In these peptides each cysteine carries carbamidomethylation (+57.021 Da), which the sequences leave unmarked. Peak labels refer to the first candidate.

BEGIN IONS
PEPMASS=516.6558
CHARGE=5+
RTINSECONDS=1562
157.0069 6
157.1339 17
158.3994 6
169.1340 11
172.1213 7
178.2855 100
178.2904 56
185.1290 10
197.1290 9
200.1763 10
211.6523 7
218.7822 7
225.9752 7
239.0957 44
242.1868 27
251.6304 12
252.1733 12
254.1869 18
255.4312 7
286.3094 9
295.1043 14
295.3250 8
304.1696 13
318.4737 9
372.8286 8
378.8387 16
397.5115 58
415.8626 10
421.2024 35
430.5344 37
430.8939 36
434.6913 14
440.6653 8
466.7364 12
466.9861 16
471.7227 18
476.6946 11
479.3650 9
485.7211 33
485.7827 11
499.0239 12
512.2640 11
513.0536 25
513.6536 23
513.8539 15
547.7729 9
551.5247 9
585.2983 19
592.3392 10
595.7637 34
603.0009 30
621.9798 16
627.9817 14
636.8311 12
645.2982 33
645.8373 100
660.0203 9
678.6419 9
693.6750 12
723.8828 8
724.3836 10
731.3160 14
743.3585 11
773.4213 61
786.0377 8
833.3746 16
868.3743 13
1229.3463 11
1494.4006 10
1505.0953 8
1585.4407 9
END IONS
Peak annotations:
251.6304	b4++
397.5115	b10+++
430.5344	b11+++
430.8939	y11+++
434.6913	y7++
485.7211	b8++
513.0536	precursor-H2O^5
547.7729	y9++
595.7637	b10++
636.8311	y11-H2O++
645.2982	b11++
645.8373	y11++
723.8828	y13++
724.3836	y13++ M+1
731.3160	y6
743.3585	b13++
833.3746	b7
868.3743	y7
Ranked matches:
1) HVHQMAEHYGVPVILHTDHCAK, very likely
Modified residues: only the fixed ones; Elemental formula: C113H171N35O31S2; Monoisotopic mass: 2578.2322 Da; Precursor mass error: +4.0 ppm; Share of listed intensity explained: 36%; Bond coverage: 9 of 21; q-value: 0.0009; Peptide ends: one end was not made by the enzyme; Order taken from the database: H1-Q4, M5-E7, P12-V13, T17-K22

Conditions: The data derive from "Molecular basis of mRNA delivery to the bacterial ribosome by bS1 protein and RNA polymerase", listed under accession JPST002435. In terms of species, the sample is from Escherichia coli. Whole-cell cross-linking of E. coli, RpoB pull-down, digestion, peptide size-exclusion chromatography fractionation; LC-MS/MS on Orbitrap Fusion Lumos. Experimental condition: fraction: peptide SEC fraction 8. Digestion protease: trypsin. Peptides were fragmented with HCD and the spectra were recorded on Orbitrap Fusion Lumos.